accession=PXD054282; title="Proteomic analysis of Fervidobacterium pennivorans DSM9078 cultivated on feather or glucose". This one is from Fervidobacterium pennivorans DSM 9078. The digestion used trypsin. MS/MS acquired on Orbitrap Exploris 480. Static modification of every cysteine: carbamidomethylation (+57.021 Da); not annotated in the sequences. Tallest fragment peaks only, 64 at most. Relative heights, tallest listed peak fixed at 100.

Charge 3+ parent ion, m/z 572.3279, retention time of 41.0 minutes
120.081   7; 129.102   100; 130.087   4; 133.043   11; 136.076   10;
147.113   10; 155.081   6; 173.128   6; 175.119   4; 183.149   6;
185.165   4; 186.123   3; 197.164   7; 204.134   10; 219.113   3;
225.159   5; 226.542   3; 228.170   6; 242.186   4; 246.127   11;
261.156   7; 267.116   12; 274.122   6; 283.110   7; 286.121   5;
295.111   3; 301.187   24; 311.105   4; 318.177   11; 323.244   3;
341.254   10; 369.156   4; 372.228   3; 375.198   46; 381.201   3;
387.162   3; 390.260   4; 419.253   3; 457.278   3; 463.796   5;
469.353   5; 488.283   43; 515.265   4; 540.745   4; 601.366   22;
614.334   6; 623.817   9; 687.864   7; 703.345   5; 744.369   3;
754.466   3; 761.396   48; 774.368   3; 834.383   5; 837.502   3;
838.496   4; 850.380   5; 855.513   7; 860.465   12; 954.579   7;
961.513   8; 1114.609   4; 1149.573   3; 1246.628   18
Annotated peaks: 147.113 -> y1 +K | 204.134 -> y2 +G | 261.156 -> y3 +G | 318.177 -> y4 +G | 375.198 -> y5 +G | 488.283 -> y6 +I | 601.366 -> y7 +I | 301.187 -> y7++ | 761.396 -> y8 +C | 381.201 -> y8++ | 860.465 -> y9 +V | 961.513 -> y10 +T | 1149.573 -> y12 +GM | 1246.628 -> y13 +P | 623.817 -> y13++ | 687.864 -> y14++ +K | 242.186 -> b2 +KL | 341.254 -> b3 +V | 469.353 -> b4 +K | 754.466 -> b7 +PGM | 855.513 -> b8 +T | 954.579 -> b9 +V | 1114.609 -> b10 +C | 129.102 -> y1-H2O | 130.087 -> y1-NH3 | 186.123 -> y2-H2O | 744.369 -> y8-NH3 | 225.159 -> b2-NH3 | 323.244 -> b3-H2O | 837.502 -> b8-H2O | 419.253 -> b8-H2O++ | 155.081 -> int(PG) | 228.170 -> int(VK) | 246.127 -> int(CI-CO) | 274.122 -> int(CI) | 286.121 -> int(PGM) | 133.043 -> immonium C(cam)
Best candidate: KLVKPGMTVCIIGGGGK
Assignment confidence: very strong, 99%
Chemical formula: C75H135N21O20S2
Theoretical neutral mass: 1713.9634 Da
Precursor error: -0.9 ppm
Cleavages seen: 14 of 16
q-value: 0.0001
From protein: Theronine dehydrogenase-like Zn-dependent dehydrogenase (Ferpe_0540, H9UAY5)
Location: 180-196
Residues whose order the peaks leave open: K1-L2, G6-M7